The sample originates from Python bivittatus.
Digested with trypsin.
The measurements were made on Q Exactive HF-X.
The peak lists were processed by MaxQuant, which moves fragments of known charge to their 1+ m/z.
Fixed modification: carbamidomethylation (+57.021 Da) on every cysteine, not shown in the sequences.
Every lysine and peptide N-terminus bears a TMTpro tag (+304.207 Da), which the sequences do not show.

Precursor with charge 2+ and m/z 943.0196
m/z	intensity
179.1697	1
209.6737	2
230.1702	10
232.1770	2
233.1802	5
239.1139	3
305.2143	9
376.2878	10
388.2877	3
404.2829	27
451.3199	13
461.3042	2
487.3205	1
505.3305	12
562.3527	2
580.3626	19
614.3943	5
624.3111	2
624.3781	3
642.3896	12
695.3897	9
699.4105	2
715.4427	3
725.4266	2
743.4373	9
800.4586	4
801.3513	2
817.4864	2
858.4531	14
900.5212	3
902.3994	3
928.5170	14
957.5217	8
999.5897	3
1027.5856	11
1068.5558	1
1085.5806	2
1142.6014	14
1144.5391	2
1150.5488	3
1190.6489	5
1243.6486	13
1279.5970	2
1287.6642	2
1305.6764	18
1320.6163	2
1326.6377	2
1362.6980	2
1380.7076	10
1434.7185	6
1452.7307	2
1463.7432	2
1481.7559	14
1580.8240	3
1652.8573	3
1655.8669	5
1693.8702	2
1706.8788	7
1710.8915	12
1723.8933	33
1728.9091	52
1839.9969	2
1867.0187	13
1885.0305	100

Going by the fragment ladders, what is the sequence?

Precursor m/z 943.0196 at 2+ works out to 1884.025 Da neutral mass.

Here is the y series, read from the C-terminus and starting from water plus a proton (19.018):
y1 451.3199: +432.3021 = K(+304.21)
y2 580.3626: +129.0427 = E
y3 695.3897: +115.0271 = D
y4 858.4531: +163.0634 = Y
y5 957.5217: +99.0686 = V
y6 1085.5806: +128.0589 = Q
y7 1142.6014: +57.0208 = G
y8 1243.6486: +101.0472 = T
y9 1380.7076: +137.0590 = H
y10 1481.7559: +101.0483 = T
What is left from the last y ion to MH+: 403.28 = V with the terminal +304.21

b ladder from the N-terminus, baseline proton = 1.007:
b1 404.2829: +403.2756 = V with the terminal +304.21
b2 505.3305: +101.0476 = T
b3 642.3896: +137.0591 = H
b4 743.4373: +101.0477 = T
b5 800.4586: +57.0213 = G
b6 928.5170: +128.0584 = Q
b7 1027.5856: +99.0686 = V
b8 1190.6489: +163.0633 = Y
b9 1305.6764: +115.0275 = D
b10 1434.7185: +129.0421 = E
The whole peptide (MH+ - H2O) lies 432.30 above the last b ion, matching K(+304.21)

With a calculated mass of 1884.024 Da, VTHTGQVYDEK is the matched peptide.

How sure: confident
Peak labels: [(239.1139, "internal TH"), (305.2143, "tag ion"), (376.2878, "a1"), (404.2829, "b1"), (451.3199, "y1"), (487.3205, "b2-H2O"), (505.3305, "b2"), (562.3527, "y2-H2O"), (580.3626, "y2"), (614.3943, "a3"), (624.3781, "b3-H2O"), (642.3896, "b3"), (695.3897, "y3"), (715.4427, "a4"), (725.4266, "b4-H2O"), (743.4373, "b4"), (800.4586, "b5"), (858.4531, "y4"), (900.5212, "a6"), (928.5170, "b6"), (957.5217, "y5"), (999.5897, "a7"), (1027.5856, "b7"), (1068.5558, "y6-NH3"), (1085.5806, "y6"), (1142.6014, "y7"), (1190.6489, "b8"), (1243.6486, "y8"), (1287.6642, "b9-H2O"), (1305.6764, "b9"), (1362.6980, "y9-H2O"), (1380.7076, "y9"), (1434.7185, "b10"), (1463.7432, "y10-H2O"), (1481.7559, "y10"), (1885.0305, "precursor")]